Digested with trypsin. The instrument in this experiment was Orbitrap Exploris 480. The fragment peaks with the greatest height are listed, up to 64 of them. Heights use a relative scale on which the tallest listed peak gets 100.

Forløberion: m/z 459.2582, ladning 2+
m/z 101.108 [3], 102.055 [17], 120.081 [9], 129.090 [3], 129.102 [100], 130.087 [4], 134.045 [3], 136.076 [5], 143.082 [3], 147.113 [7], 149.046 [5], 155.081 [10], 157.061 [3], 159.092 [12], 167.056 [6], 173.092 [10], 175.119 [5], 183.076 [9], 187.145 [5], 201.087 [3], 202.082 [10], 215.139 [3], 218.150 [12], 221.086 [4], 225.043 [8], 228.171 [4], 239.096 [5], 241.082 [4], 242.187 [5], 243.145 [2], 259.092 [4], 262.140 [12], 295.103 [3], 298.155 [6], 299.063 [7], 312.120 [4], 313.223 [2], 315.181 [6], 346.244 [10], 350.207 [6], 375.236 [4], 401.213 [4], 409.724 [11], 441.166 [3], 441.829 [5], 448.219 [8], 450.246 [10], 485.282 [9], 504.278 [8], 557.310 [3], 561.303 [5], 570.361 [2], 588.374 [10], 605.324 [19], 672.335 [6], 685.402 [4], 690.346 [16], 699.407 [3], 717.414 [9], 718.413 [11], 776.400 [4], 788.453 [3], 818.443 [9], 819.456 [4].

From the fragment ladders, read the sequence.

A neutral mass of 916.502 Da follows from the precursor at m/z 459.2582 with charge 2+.

y ions, from the C-terminus, starting at water plus a proton (19.018):
y1 134.045: +115.027 = D
y2 262.140: +128.095 = K
y3 448.219: +186.079 = W
y4 561.303: +113.084 = L/I
y5 690.346: +129.043 = E
y6 818.443: +128.097 = K
What is left from the last y ion to MH+: 99.07 = V

The matched sequence, VKELWKD, has a theoretical mass of 916.502 Da. The steps do not tell L from I, so the letters chosen there are not shown by the ladders.

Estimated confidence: almost certain, 98%
Fragment annotation: 101.11 (immonium K), 102.06 (immonium E), 134.05 (y1), 159.09 (immonium W), 228.17 (b2), 262.14 (y2), 401.21 (y6-NH3 2+), 409.72 (y6 2+), 448.22 (y3), 561.30 (y4), 672.34 (y5-H2O), 690.35 (y5), 818.44 (y6)